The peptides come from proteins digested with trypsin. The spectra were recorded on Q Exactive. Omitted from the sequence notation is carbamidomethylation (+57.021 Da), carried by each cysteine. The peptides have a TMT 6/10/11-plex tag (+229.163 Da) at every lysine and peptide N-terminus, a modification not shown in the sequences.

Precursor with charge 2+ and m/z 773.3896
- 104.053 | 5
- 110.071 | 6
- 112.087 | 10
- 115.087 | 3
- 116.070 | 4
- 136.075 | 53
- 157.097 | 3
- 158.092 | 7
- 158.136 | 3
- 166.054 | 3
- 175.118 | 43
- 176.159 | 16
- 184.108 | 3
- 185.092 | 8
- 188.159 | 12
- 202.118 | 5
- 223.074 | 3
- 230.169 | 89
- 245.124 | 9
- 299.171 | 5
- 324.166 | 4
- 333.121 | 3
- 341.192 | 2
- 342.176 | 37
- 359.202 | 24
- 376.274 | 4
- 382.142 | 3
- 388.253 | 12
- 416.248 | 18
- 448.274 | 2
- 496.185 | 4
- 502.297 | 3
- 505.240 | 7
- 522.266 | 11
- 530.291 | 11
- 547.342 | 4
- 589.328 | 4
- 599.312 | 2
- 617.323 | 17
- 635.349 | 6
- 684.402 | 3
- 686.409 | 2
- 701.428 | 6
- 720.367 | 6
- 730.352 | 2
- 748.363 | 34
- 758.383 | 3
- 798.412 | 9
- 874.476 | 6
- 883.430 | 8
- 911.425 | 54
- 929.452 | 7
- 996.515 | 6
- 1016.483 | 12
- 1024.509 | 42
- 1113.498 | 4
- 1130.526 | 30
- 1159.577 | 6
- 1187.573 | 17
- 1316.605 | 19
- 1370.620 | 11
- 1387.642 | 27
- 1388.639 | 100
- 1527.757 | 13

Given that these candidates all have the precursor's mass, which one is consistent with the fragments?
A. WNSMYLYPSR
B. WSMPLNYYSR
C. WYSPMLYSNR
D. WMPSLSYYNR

WNSMYLYPSR (A). Match counts for b and y ions: 15 for A, 3 for B, 3 for C and 3 for D.

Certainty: high
Fragment matches:
  175.118 y1
  359.202 y3
  522.266 y4
  635.349 y5
  798.412 y6
  929.452 y7
  1016.483 y8
  1130.526 y9
  416.248 b1
  530.291 b2
  617.323 b3
  748.363 b4
  911.425 b5
  1024.509 b6
  1187.573 b7
  158.092 y1-NH3
  245.124 y2-NH3
  341.192 y3-H2O
  342.176 y3-NH3
  505.240 y4-NH3
  1113.498 y9-NH3
  599.312 b3-H2O
  730.352 b4-H2O
  388.253 a1
  502.297 a2
  589.328 a3
  720.367 a4
  883.430 a5
  996.515 a6
  1159.577 a7
  157.097 PS-CO internal
  185.092 PS internal
  333.121 NSM internal
  382.142 SMY internal
  496.185 NSMY internal
  104.053 Imm-M
  112.087 Imm-R-NH3
  136.075 Imm-Y
  230.169 tag ion